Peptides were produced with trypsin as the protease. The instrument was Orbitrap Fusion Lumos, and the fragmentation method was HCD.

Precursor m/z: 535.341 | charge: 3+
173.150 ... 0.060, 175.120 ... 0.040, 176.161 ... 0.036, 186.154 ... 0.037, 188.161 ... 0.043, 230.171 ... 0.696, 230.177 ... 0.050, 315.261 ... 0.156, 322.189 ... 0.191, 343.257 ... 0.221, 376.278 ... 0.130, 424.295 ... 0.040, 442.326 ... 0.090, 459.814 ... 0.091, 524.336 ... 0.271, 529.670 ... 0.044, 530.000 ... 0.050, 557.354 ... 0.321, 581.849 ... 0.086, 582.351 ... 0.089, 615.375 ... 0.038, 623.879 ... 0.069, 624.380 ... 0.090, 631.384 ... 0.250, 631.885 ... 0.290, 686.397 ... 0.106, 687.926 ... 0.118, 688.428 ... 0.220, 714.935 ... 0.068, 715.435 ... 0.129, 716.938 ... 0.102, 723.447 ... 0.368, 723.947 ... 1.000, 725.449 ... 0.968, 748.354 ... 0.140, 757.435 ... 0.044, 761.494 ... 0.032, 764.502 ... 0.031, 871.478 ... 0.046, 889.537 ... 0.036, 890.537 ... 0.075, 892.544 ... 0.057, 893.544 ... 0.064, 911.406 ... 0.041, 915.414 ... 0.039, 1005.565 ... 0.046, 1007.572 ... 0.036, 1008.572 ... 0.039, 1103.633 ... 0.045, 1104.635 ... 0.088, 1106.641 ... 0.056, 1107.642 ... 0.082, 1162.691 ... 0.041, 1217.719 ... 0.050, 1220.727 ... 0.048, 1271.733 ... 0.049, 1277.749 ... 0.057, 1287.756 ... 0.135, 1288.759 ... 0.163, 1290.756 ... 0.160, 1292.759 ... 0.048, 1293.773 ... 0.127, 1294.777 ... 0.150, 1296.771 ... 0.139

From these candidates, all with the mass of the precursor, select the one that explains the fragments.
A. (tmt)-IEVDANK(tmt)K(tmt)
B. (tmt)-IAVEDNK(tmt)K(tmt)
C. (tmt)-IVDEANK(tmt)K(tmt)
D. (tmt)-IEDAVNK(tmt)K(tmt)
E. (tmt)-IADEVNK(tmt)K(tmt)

Candidate C. Matches among the b and y ions: 8 for A, 6 for B, 13 for C, 6 for D and 6 for E.

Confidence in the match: 99%
Annotation: y1 at 376.278; y3++ at 424.295; y4++ at 459.814; y5++ at 524.336; y6 at 1162.691; y6++ at 581.849; y7++ at 631.384; b1 at 343.257; b2 at 442.326; b3 at 557.354; b4 at 686.397; b5 at 757.435; b6 at 871.478; a1 at 315.261; precursor-NH3+++ at 529.670; intact tag at 230.171; precursor-NH3+++ isotope at 530.000; y6++ isotope at 582.351; y7++ isotope at 631.885